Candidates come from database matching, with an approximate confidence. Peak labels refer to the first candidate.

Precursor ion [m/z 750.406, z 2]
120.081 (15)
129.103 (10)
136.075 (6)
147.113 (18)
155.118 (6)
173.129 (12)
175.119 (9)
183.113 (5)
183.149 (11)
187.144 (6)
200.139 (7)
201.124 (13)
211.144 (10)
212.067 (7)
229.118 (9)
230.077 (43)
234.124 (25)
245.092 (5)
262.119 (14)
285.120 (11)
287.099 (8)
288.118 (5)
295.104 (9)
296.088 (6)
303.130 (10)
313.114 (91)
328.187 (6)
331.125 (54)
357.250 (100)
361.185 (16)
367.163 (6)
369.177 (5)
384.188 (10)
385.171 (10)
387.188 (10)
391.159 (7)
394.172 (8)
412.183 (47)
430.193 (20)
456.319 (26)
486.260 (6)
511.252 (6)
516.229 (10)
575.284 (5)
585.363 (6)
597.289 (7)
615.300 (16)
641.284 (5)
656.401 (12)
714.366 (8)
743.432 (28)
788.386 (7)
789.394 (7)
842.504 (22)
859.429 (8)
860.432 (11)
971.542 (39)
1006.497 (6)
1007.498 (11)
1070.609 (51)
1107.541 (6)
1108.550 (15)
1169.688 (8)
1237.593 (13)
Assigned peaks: y1-H2O = 129.103; y1 = 147.113; int TV-CO = 173.129; int TV-H2O = 183.113; int PI-CO = 183.149; int TV = 201.124; int PI = 211.144; b2-H2O = 212.067; int VE = 229.118; b2 = 230.077; int SAE = 288.118; a3 = 303.130; b3-H2O = 313.114; int VVE = 328.187; b3 = 331.125; y3 = 357.250; int EVSA = 387.188; b4-H2O = 412.183; b4 = 430.193; y4 = 456.319; b5-H2O = 511.252; y5 = 585.363; b6-NH3 = 641.284; y6 = 656.401; y7 = 743.432; y8 = 842.504; y9 = 971.542; y10 = 1070.609; y11 = 1169.688
Best candidate: DNTVVEVSAEVPIK
Conf.: 99%
Modified residues: none
Formula: C65H110N16O24
Theoretical neutral mass: 1498.7879 Da
Intensity explained: 68%
Backbone bonds with an ion: 11 of 13
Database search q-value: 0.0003
Order not fixed by the main ion series: D1-N2, P12-I13

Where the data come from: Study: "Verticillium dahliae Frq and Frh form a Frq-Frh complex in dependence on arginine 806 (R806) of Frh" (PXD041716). Species: Verticillium dahliae JR2. The sample: strain: JR2; material: mycelium; medium: simulated xylem medium (liquid); time: 2 days. Digestion enzyme: trypsin. Fragment spectra were generated by HCD and measured on Q Exactive HF.